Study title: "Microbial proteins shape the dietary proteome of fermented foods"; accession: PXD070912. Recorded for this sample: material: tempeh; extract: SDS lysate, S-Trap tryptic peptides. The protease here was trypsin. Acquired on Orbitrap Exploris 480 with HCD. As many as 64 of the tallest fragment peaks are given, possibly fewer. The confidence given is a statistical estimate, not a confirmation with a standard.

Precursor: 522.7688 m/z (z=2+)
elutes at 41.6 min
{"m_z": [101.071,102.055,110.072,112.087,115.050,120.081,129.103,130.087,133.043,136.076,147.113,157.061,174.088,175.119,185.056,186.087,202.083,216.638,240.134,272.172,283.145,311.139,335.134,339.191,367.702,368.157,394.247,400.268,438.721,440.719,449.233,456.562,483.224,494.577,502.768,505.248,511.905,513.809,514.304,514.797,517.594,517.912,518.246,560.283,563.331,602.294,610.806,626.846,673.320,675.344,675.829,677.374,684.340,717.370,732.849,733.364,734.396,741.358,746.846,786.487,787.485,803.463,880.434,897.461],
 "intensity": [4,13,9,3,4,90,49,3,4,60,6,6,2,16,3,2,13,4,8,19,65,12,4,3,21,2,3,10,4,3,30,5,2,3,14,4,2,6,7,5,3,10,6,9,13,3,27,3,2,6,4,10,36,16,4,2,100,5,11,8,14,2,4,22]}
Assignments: 112.087 = imm R-NH3, 120.081 = imm F, 136.076 = imm Y, 175.119 = y(1), 272.172 = y(2), 283.145 = a(2), 311.139 = b(2), 335.134 = int. YGN, 339.191 = y(5)^2, 367.702 = y(6)^2, 400.268 = y(3), 440.719 = y(7)-NH3^2, 449.233 = y(7)^2, 563.331 = y(4), 677.374 = y(5), 717.370 = y(6)-NH3, 734.396 = y(6), 880.434 = y(7)-NH3, 897.461 = y(7)
Putative peptide: FYGNYKPR (confident)
Molecular formula: C50H69N13O12
Theoretical neutral mass: 1043.5189 Da
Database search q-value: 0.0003
Specificity: one end was not made by the enzyme
Order not shown by the fragments: none